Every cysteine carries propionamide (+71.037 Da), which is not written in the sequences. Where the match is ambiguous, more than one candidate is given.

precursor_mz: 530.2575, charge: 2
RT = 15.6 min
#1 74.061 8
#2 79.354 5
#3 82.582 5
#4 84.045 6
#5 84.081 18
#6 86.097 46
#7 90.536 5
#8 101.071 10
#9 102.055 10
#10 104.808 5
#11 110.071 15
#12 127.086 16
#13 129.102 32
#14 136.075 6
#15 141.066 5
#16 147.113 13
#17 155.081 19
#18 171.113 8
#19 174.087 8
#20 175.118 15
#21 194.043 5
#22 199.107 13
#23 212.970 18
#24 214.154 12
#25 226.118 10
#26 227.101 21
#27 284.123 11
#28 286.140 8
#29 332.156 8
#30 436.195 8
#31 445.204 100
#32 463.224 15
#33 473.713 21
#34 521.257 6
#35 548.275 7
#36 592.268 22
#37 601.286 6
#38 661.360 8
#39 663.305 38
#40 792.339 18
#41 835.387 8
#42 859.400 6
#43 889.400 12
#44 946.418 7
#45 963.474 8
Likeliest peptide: LGPEAENSSR
Confidence: 99%
Modifications: none
Mass error: +1.1 ppm
Share of listed intensity explained: 64%
Bonds covered: 7 of 9
Protein match: Peroxisomal ATPase PEX6 (PEX6, A0AAA9S9G0)
Observed mass: 1058.500 Da
Peaks accounted for: 84.045 E-H2O immonium | 86.097 L/I immonium | 102.055 E immonium | 127.086 int(GP-CO) | 155.081 int(GP) | 171.113 b_2 | 175.118 y_1 | 199.107 int(PE-CO) | 227.101 int(PE) | 284.123 int(GPE) | 332.156 y_6²⁺ | 436.195 y_8-H2O²⁺ | 445.204 y_8²⁺ | 463.224 y_4 | 473.713 y_9²⁺ | 521.257 prec-H2O²⁺ | 592.268 y_5 | 663.305 y_6 | 792.339 y_7 | 889.400 y_8 | 946.418 y_9

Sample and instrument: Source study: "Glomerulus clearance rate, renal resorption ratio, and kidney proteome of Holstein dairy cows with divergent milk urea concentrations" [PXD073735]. The sample analysed here came from Bos taurus. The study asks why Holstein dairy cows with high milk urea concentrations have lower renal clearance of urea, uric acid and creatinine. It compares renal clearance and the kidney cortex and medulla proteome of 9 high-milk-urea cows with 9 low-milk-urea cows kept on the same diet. Enzymatic digestion was performed using trypsin. Spectra were acquired on Q Exactive HF.